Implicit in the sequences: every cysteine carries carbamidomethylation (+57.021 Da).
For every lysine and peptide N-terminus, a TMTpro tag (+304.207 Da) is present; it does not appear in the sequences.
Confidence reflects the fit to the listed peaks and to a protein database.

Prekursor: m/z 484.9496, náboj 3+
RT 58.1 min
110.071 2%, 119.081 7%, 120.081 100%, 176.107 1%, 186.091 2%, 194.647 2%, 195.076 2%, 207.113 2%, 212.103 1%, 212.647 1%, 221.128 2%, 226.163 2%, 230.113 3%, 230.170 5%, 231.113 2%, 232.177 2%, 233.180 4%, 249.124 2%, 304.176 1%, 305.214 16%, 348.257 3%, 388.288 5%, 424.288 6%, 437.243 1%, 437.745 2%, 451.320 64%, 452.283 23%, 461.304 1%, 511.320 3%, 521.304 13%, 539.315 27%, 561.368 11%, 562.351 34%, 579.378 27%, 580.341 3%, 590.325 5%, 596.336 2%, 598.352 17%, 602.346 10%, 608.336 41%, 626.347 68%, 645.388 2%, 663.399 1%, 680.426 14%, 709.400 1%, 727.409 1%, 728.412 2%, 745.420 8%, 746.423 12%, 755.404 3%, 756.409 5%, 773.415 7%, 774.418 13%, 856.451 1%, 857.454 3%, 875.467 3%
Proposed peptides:
  FSSFTQK | firm, 99%
Modified residues: only the fixed ones | Elemental formula: C55[13C]14H107N11[15N]4O18 | Calculated monoisotopic mass: 1451.8270 Da | Matched intensity: 82% | Measured neutral mass: 1451.827 Da | Residues the ladder does not order: none
Explained peaks: {"451.320": "y(1)", "226.163": "y(1)^2", "579.378": "y(2)", "680.426": "y(3)", "452.283": "b(1)", "539.315": "b(2)", "626.347": "b(3)", "773.415": "b(4)", "561.368": "y(2)-18", "562.351": "y(2)-17", "663.399": "y(3)-17", "521.304": "b(2)-18", "608.336": "b(3)-18", "755.404": "b(4)-18", "856.451": "b(5)-18", "424.288": "a(1)", "511.320": "a(2)", "598.352": "a(3)", "745.420": "a(4)", "212.103": "internal-TQ-18", "221.128": "internal-FT-28", "230.113": "internal-TQ", "231.113": "internal-FT-18", "249.124": "internal-FT", "120.081": "imm. F", "305.214": "intact tag"}

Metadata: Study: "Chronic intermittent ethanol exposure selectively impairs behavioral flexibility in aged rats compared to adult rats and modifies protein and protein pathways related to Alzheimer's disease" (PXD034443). Source organism: Rattus norvegicus. Conditions of this sample: material: hippocampus; time: aged (70 weeks old at start); tmt mix: ethanol gavage and water gavage rats; fraction: 19. The digestion used trypsin. The peptides were measured on Q Exactive HF.